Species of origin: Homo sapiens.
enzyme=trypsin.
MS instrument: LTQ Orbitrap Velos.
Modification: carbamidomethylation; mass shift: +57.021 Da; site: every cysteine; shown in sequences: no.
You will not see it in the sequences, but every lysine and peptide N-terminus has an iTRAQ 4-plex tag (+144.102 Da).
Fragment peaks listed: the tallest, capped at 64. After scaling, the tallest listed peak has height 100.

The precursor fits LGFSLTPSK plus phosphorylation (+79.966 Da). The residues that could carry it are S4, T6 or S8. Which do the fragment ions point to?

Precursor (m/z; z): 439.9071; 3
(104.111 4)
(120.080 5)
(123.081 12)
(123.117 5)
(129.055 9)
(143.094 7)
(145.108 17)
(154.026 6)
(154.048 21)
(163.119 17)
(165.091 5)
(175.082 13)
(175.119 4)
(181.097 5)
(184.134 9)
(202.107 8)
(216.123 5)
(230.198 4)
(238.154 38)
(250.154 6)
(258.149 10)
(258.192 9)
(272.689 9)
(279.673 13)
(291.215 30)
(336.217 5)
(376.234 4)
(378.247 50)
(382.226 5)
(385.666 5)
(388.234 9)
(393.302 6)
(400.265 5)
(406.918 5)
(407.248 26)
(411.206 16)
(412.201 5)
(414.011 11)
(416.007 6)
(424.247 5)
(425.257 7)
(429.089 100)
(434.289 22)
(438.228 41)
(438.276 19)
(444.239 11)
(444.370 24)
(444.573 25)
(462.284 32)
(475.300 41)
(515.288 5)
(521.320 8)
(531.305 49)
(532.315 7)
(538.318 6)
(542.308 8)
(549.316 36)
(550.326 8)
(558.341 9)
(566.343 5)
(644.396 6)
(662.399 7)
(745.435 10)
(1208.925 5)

T6 accounts for b4 at 549.316 and b5 at 662.399, which S4 cannot do. Supporting ion data: y3++ at 238.154, y2 at 378.247 and y3 at 475.300. Fit: T6, not S8. The answer is T6, corresponding to LGFSLT[Phospho]PSK.

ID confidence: 99%
Ion assignments: immonium F (120.080); intact tag (145.108); a1 (230.198); y3++ (238.154); b1 (258.192); y4-H3PO4++ (279.673); y1 (291.215); y5-H3PO4++ (336.217); y2 (378.247); precursor-H3PO4+++ (407.248); a3 (434.289); b3 (462.284); y3 (475.300); a4 (521.320); b4-H2O (531.305); b4-H2O isotope (532.315); b4 (549.316); b4 isotope (550.326); y4-H3PO4 (558.341); b5-H2O (644.396); b5 (662.399); b6-H3PO4 (745.435)